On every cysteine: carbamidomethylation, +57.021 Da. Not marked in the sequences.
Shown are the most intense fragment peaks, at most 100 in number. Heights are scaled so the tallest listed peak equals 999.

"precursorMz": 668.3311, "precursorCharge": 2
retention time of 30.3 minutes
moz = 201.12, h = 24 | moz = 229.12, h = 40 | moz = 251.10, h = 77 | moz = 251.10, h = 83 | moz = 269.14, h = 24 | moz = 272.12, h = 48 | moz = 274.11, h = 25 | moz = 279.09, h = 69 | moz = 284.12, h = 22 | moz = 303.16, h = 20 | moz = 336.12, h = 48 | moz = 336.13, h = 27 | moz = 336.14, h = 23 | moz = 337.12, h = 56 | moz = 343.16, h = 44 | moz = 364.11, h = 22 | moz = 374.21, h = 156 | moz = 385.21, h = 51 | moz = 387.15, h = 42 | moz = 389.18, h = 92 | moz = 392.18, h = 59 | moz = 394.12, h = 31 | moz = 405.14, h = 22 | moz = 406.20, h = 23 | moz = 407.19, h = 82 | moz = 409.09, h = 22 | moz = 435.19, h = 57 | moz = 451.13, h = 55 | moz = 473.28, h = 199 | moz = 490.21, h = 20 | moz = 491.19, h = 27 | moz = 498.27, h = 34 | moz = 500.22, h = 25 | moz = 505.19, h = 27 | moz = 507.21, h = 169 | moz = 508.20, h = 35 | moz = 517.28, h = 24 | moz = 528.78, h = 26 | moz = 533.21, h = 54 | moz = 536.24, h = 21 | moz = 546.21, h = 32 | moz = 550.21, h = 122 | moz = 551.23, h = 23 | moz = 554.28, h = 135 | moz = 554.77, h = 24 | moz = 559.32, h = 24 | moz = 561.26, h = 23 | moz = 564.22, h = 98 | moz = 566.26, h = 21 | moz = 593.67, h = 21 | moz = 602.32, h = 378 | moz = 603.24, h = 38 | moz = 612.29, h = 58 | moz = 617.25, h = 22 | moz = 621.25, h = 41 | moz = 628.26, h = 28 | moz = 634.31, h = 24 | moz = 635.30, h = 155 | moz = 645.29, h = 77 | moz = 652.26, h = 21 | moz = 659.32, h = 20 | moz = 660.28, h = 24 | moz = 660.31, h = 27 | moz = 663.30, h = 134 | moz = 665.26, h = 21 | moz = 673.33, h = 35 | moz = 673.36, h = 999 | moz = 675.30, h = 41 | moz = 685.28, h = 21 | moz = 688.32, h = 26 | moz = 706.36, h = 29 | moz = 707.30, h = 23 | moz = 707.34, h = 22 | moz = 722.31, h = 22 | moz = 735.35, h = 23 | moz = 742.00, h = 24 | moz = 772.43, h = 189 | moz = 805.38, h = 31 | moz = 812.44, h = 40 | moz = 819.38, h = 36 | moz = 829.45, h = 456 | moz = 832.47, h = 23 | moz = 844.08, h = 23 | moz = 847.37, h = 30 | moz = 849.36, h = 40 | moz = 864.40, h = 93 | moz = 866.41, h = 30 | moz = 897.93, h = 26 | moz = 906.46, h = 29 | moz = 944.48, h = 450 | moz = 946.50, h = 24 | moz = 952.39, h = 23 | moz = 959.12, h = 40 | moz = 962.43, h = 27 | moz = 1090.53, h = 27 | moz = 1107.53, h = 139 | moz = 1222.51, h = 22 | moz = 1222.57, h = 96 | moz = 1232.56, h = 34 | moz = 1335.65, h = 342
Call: IDYDGVAEVAQR [almost certain, 99%]
Modifications: none
Chemical formula: C57H90N16O21
Monoisotopic mass: 1334.6466 Da
Mass error: +0.8 ppm
Bond coverage: 9 of 11
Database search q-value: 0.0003
From protein: Serine hydroxymethyltransferase (glyA, Q9A8J6)
Position in protein: 161-172
Protein's organism: Caulobacter vibrioides
Observed mass: 1334.648 Da
Cleavage: one end was not made by the enzyme
Residues the ladder does not order: A10-R12
Fragment assignments: 201.12 is a2+; 229.12 is b2+; 272.12 is int DGV; 336.12 is int YDG; 374.21 is y3+; 392.18 is b3+; 394.12 is int DYD; 473.28 is y4+; 507.21 is b4+; 546.21 is b5-H2O+; 554.28 is y10++; 564.22 is b5+; 602.32 is y5+; 635.30 is a6+; 645.29 is b6-H2O+; 659.32 is parent-H2O++; 663.30 is b6+; 673.36 is y6+; 772.43 is y7+; 829.45 is y8+; 944.48 is y9+; 1107.53 is y10+; 1222.57 is y11+; 1335.65 is parent+

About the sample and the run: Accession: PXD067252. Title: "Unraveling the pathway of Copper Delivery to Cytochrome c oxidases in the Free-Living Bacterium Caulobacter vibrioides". The analysed material came from Caulobacter vibrioides NA1000. Conditions of this sample: strain: NA1000; material: whole cells. Proteins were cut into peptides with trypsin. The instrument was timsTOF Pro.